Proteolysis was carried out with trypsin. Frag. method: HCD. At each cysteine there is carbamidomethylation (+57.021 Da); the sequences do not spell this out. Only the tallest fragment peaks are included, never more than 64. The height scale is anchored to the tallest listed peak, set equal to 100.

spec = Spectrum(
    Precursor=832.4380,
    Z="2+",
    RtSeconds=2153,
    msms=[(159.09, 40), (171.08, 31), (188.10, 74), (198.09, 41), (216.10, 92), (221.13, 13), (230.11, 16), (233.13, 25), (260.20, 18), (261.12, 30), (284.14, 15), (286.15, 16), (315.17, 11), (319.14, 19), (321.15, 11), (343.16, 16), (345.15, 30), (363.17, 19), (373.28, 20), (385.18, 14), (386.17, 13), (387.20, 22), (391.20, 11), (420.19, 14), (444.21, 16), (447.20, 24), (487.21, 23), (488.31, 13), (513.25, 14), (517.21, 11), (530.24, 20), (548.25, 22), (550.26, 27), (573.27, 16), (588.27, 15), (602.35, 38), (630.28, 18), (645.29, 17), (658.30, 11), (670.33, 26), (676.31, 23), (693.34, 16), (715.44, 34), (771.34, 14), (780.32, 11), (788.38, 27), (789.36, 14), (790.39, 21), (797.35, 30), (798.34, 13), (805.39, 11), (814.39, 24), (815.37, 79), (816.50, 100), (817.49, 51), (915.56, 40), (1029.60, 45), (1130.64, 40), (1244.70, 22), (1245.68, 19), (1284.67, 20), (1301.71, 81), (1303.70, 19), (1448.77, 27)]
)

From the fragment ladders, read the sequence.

For precursor m/z 832.4380 and charge 2+: neutral mass 1662.861 Da.

y ions read from the C-terminal end; the starting point is water plus a proton (19.018):
y2 260.20: +241.18 = possibly K + L/I (order not shown)
y3 373.28: +113.08 = L/I
y4 488.31: +115.03 = D
y5 602.35: +114.04 = N
y6 715.44: +113.09 = L/I
y8 915.56: +200.12 = possibly L/I + S, or T + V (order not shown)
y9 1029.60: +114.04 = N
y10 1130.64: +101.04 = T
y11 1244.70: +114.06 = N
y12 1301.71: +57.01 = G
y13 1448.77: +147.06 = F
Interval from the last y ion to the full peptide (MH+): 215.10 = possibly N + T, or Q + S (order not shown)

b fragments, read from the N-terminus, starting with one proton (1.007):
b2 216.10: +215.09 = possibly N + T, or Q + S (order not shown)
b3 363.17: +147.07 = F
b4 420.19: +57.02 = G

These steps get as far as (215.09 Da)FGNTN(200.12 Da)LNDL(241.18 Da), leaving the gaps open. L stands for leucine or isoleucine, which have the same mass.

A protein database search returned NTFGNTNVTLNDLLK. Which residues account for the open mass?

Gap 215.09 -> NT (215.091)
Gap 200.12 -> VT (200.116)
Gap 241.18 -> LK (241.179)
The whole peptide comes to 1662.858 Da, against 1662.861 measured.

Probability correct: 0.99
Annotated peaks: 188.10: a2, 198.09: b2-H2O, 216.10: b2, 260.20: y2, 315.17: internal TNV, 319.14: internal FGN, 343.16: internal LND, 345.15: b3-H2O, 363.17: b3, 373.28: y3, 420.19: b4, 444.21: internal TLND, 488.31: y4, 517.21: b5-NH3, 602.35: y5, 715.44: y6, 915.56: y8, 1029.60: y9, 1130.64: y10, 1244.70: y11, 1284.67: y12-NH3, 1301.71: y12, 1448.77: y13